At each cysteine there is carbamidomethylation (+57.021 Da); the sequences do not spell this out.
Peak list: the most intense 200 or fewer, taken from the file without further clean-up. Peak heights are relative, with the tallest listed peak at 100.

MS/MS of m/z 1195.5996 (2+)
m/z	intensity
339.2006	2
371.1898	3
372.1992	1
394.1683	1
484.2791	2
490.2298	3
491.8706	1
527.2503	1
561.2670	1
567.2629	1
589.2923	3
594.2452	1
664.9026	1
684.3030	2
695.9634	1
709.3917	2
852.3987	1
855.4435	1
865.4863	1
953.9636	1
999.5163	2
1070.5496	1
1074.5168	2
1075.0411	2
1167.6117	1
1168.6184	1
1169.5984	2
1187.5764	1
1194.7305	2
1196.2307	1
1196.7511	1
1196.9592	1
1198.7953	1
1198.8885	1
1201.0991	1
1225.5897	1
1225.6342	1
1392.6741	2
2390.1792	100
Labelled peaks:
490.2298  y4
589.2923  y5 +V
999.5163  y9
1070.5496  y10 +A
1167.6117  y11 +P
953.9636  y19(2+)
1074.5168  y21(2+) +QL
371.1898  b3 +LEQ
484.2791  b4 +L
709.3917  b7 +GPA
1392.6741  y13-H2O
2390.1792  precursor
1168.6184  y11+i
Suggested sequence: LEQLGPAPSSDQPAEPAIVGEER
How sure: probable, 90%
Elemental formula: C102H164N28O38
Protein: Membrane protein (BruAb1_1322, Q57CH8)
Location: 135-157
Taxon: Brucella abortus
Neutral mass: 2389.185 Da
Order not shown by the fragments: L1-E2, G5-A7, P8-Q12, E15-I18, G20-R23

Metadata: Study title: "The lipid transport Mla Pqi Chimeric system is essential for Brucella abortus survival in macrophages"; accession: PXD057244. Organism of origin: Brucella abortus. Recorded for this sample: material: cell lysate; extract: Strep-tag affinity pull-down of MpcA (MagStrep XT beads). Proteins were cut into peptides with trypsin. The instrument was timsTOF Pro.